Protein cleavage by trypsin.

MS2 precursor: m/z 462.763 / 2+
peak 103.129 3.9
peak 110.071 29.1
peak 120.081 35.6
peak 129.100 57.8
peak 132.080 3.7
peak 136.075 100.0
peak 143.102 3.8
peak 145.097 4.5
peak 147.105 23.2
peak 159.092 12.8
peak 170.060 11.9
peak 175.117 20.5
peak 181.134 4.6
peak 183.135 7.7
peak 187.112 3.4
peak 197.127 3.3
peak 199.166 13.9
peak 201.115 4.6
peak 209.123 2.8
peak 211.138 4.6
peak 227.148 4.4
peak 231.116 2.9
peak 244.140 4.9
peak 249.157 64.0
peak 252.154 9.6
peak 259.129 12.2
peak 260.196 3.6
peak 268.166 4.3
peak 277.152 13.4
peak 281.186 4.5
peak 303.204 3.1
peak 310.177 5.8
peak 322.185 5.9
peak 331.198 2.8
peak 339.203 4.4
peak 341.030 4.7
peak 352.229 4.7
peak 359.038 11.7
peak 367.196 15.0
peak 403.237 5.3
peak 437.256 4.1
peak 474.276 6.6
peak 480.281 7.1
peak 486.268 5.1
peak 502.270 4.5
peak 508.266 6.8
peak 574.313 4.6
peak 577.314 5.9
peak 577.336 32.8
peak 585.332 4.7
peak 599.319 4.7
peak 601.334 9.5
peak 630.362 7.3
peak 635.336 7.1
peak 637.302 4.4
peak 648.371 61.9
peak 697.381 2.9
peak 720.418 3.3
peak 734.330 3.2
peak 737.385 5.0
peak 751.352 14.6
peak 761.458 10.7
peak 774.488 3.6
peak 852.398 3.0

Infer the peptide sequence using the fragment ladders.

Taking the precursor at m/z 462.763 with its charge of 2+, we get a neutral mass of 923.511 Da.

From a start of water plus a proton (19.018), the y ions read from the C-terminal end:
y2 310.177: +291.159 = a gap that may be K + Y (this step gives no order)
y3 367.196: +57.019 = G
y4 480.281: +113.085 = L/I
y5 577.336: +97.055 = P
y6 648.371: +71.035 = A
y7 761.458: +113.087 = L/I
Remainder from the last y ion to MH+: 163.06 = Y

Putting the steps together: YLAPLG[291.159 Da]. This is not a full sequence. Mass does not tell L from I, so L stands for either.

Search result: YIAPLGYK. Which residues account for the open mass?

YK weighs 291.158, for the gap of 291.159.
Calculated mass 923.512 Da; observed 923.511 Da.

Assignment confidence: near certain
Ion assignments:
- immonium Y, 136.075
- a2, 249.157
- int. PLG, 268.166
- b2, 277.152
- y2, 310.177
- int. APLG, 339.203
- y3, 367.196
- y4, 480.281
- y5, 577.336
- y6, 648.371
- y7, 761.458